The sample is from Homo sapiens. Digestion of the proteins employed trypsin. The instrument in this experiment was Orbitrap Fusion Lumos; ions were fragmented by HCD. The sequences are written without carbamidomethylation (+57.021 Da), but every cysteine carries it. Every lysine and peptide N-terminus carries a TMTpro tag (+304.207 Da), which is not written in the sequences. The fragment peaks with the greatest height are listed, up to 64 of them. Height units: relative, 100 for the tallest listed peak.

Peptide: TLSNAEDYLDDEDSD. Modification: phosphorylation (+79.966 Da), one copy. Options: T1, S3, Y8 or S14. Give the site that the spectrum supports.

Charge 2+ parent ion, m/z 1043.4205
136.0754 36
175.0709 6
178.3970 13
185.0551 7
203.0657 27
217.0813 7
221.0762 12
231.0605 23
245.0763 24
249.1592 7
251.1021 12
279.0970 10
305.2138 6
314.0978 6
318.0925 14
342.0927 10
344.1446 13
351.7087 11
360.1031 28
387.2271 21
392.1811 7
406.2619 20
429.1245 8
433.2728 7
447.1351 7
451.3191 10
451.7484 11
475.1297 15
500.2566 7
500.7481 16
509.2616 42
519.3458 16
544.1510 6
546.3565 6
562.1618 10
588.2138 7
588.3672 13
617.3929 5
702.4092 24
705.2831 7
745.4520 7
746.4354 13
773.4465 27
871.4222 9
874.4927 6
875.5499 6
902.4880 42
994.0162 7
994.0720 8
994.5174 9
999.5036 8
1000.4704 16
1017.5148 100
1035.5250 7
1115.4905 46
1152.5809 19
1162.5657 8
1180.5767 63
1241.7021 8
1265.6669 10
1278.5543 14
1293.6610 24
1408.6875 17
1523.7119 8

The ion evidence from b1+ at 406.2619 and b2+ at 519.3458 matches a modified S3 and not a modification on T1. Ion(s) b5+ at 871.4222, b6+ at 1000.4704 and b7+ at 1115.4905: match for S3, no match for Y8. The ions b6+ at 1000.4704, b7+ at 1115.4905 and b8+ at 1278.5543 fit S3 and not S14. Answer: S3 (TLS[Phospho]NAEDYLDDEDSD).

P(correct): 0.99
Fragment ions:
* 136.0754 = immonium Y
* 203.0657 = y2-H2O+
* 217.0813 = ED-CO internal
* 221.0762 = y2+
* 231.0605 = DD internal
* 245.0763 = ED internal
* 251.1021 = DY-CO internal
* 279.0970 = DY internal
* 305.2138 = tag ion
* 318.0925 = y3-H2O+
* 342.0927 = DDE-H2O internal
* 344.1446 = LDD internal
* 360.1031 = DDE internal
* 392.1811 = DYL internal
* 406.2619 = b1+
* 447.1351 = y4-H2O+
* 475.1297 = DDED internal
* 519.3458 = b2+
* 562.1618 = y5-H2O+
* 588.3672 = b3-H3PO4+
* 702.4092 = b4-H3PO4+
* 773.4465 = b5-H3PO4+
* 871.4222 = b5+
* 902.4880 = b6-H3PO4+
* 1000.4704 = b6+
* 1017.5148 = b7-H3PO4+
* 1115.4905 = b7+
* 1180.5767 = b8-H3PO4+
* 1278.5543 = b8+
* 1293.6610 = b9-H3PO4+
* 1408.6875 = b10-H3PO4+
* 1523.7119 = b11-H3PO4+